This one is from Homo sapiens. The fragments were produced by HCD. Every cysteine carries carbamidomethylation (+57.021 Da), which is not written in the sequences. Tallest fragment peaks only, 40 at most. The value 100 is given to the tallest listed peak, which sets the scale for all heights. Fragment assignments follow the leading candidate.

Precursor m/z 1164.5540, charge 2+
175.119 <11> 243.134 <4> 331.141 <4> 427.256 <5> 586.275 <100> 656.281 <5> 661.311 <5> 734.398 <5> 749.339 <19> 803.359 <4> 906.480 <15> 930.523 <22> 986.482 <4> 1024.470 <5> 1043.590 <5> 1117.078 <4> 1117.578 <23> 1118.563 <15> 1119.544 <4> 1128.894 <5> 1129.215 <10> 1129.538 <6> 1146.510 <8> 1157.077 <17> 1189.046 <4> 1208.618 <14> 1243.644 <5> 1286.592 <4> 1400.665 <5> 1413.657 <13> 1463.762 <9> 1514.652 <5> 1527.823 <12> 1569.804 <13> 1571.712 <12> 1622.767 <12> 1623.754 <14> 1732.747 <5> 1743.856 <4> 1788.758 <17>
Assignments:
175.119,y1 +R
586.275,y5
749.339,y6 +Y
1024.470,y8 +QF
1413.657,y12
1571.712,y14 +GT
1788.758,y16 +GC
427.256,b4
Candidate sequences:
* ALLELGCGTGANFQFYPPGCR: strong, 90%
PTMs: only the fixed ones
Error: +4.6 ppm
Explained intensity: 40%
Bonds covered: 8 of 20
Organism: Homo sapiens
Observed mass: 2327.093 Da
Stretches of unproven order: A1-E4, G6-C7, G8-T9, G10-F13, Q14-F15, P17-C20